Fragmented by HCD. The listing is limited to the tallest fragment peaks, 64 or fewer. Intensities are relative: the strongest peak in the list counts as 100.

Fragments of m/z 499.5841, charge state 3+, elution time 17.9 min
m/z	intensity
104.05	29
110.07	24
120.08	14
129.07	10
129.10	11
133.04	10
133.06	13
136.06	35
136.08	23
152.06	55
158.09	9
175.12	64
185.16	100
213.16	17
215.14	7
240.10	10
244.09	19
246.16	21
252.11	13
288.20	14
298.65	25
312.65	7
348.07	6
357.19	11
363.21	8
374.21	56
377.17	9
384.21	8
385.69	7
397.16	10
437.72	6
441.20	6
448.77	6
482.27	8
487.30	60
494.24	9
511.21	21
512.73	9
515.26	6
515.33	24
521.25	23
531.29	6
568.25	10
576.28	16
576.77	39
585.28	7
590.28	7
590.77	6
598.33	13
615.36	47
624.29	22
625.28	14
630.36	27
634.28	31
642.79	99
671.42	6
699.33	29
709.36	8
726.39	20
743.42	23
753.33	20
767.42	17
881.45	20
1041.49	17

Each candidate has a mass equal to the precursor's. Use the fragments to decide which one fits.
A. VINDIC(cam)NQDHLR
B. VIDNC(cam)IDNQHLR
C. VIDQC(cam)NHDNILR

Candidate C: VIDQC(cam)NHDNILR.

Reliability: 90%
What each peak is: 175.12 = y1, 288.20 = y2, 515.33 = y4, 630.36 = y5, 767.42 = y6, 384.21 = y6 2+, 881.45 = y7, 1041.49 = y8, 521.25 = y8 2+, 585.28 = y9 2+, 642.79 = y10 2+, 699.33 = y11 2+, 213.16 = b2, 158.09 = y1-NH3, 512.73 = y8-NH3 2+, 576.28 = y9-H2O 2+, 576.77 = y9-NH3 2+, 634.28 = y10-NH3 2+, 185.16 = a2, 244.09 = int DQ, 252.11 = int NH, 110.07 = imm. H, 133.04 = imm. C(cam)